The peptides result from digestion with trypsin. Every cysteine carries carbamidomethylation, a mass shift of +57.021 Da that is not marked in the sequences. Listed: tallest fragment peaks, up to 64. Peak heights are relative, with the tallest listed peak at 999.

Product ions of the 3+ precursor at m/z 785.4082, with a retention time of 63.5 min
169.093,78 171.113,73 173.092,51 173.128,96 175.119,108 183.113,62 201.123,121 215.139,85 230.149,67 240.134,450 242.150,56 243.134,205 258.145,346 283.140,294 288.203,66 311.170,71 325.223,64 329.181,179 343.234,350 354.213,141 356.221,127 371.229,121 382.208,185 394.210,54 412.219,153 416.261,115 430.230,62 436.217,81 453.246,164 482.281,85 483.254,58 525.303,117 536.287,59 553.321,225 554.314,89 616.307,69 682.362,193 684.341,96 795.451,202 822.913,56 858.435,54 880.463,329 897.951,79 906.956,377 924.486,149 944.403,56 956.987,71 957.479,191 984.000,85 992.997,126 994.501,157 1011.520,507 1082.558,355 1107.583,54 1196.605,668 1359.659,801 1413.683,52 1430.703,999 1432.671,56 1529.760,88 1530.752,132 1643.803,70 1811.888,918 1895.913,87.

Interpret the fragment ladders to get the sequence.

Since the precursor at m/z 785.4082 has charge 3+, its neutral mass is 2353.203 Da.

y series | from C-terminus | start H2O + H+ (19.018):
y1 175.119: +156.101 = R
y2 288.203: +113.084 = L/I
y3 416.261: +128.058 = Q
y4 553.321: +137.060 = H
y5 682.362: +129.041 = E
y6 795.451: +113.089 = L/I
y7 924.486: +129.035 = E
y8 1011.520: +87.034 = S
y9 1082.558: +71.038 = A
y10 1196.605: +114.047 = N
y11 1359.659: +163.054 = Y
y13 1529.760: +170.101 = a gap that could be A + V, or G + L/I
y14 1643.803: +114.043 = N
y16 1811.888: +168.085 = a gap that could be A + P
Gap between the last y ion and the whole peptide (MH+): 542.32 = residues left unassigned

Reading from the N-terminal end, the b series starts at a proton (1.007):
b2 201.123: +200.116 = a gap that could be L/I + S, or T + V
b3 258.145: +57.022 = G
b4 371.229: +113.084 = L/I

Joining the ladders at b 371.229 and y 1811.888: 172.10 = a gap that could be A + T

Result: [gap 200.116]GL[gap 172.10][gap 168.085]N[gap 170.101]YNASELEHQLR, incomplete where a mass is shown. Read L as L or I.

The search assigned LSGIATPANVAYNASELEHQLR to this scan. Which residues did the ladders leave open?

- LS: calculated 200.116, observed 200.116
- AT: calculated 172.085, observed 172.10
- PA: calculated 168.090, observed 168.085
- VA: calculated 170.106, observed 170.101
The whole peptide comes to 2353.203 Da, against 2353.203 measured.

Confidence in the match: 99%
Labelled peaks: y(16)+ = 1811.888; y(11)+ = 1359.659; y(10)+ = 1196.605; y(8)+ = 1011.520; b(3)-H2O+ = 240.134; y(9)+ = 1082.558; a(4)+ = 343.234; b(3)+ = 258.145; internal PAN = 283.140; y(4)+ = 553.321; y(6)+ = 795.451; y(5)+ = 682.362; internal PANV = 382.208; internal SGIA = 329.181; internal PANVA = 453.246; y(8)-NH3+ = 994.501; y(7)+ = 924.486; y(13)+ isotope = 1530.752; b(4)+ = 371.229; b(2)+ = 201.123; b(6)-H2O+ = 525.303; y(3)+ = 416.261; y(1)+ = 175.119; a(2)+ = 173.128; y(13)+ = 1529.760; y(17)-NH3+ = 1895.913; y(16)-NH3++ = 897.951; internal GI = 171.113; y(17)++ = 956.987; y(14)+ = 1643.803; internal PANVAY = 616.307; a(3)+ = 230.149; y(2)+ = 288.203; b(2)-H2O+ = 183.113; y(4)-NH3+ = 536.287; internal QL = 242.150; b(15)-NH3+ = 1413.683; internal AT = 173.092
Looks chimeric with: IELLCACGGNCLNPVSDHIGR/3 at m/z 785.71, with b(2)+ = 243.134; b(3)+ = 356.221; y(4)+ = 482.281; y(6)+ = 684.341; y(8)+ = 880.463; y(10)+ = 1107.583